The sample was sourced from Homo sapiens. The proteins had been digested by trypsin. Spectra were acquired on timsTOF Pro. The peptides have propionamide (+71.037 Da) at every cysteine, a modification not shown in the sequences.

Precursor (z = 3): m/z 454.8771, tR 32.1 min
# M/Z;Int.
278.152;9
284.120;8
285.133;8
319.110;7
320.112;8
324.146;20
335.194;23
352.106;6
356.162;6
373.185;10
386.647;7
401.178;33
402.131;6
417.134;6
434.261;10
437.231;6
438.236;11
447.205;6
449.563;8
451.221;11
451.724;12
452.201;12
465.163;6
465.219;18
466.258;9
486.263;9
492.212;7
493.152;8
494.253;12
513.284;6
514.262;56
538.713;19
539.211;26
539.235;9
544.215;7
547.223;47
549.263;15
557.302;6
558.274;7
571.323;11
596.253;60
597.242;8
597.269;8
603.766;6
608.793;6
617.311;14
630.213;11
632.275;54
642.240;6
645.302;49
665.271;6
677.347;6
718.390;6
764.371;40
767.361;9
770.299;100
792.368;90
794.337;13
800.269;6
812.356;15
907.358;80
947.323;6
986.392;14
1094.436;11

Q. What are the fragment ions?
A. y2 +MK at 278.15 | y3 +C at 452.20 | y4 +S at 539.24 | y5 +G at 596.25 | y6 +C at 770.30 | y7 +H at 907.36 | y8++ +W at 547.22 | y9++ +I at 603.77 | y10++ +G at 632.28 | b6 at 767.36 | y8-NH3++ at 538.71 | b8-H2O++ at 447.21 | int CGS at 319.11 | int IWH at 437.23 | int CGSC at 493.15 | int GIWH at 494.25 | y8-NH3++ isotope at 539.21

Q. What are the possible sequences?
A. VGIWHCGSCMK (prob. 0.99)

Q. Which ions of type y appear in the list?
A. y2, y3, y4, y5, y6, y7, y8, y9 and y10.

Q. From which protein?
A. Large ribosomal subunit protein eL43 (RPL37A, P61513), residues 52 to 62.

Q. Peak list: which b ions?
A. b6.

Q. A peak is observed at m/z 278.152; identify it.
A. m/z 278.152 corresponds to y2, i.e. the last 2 residues (MK), charge 1+.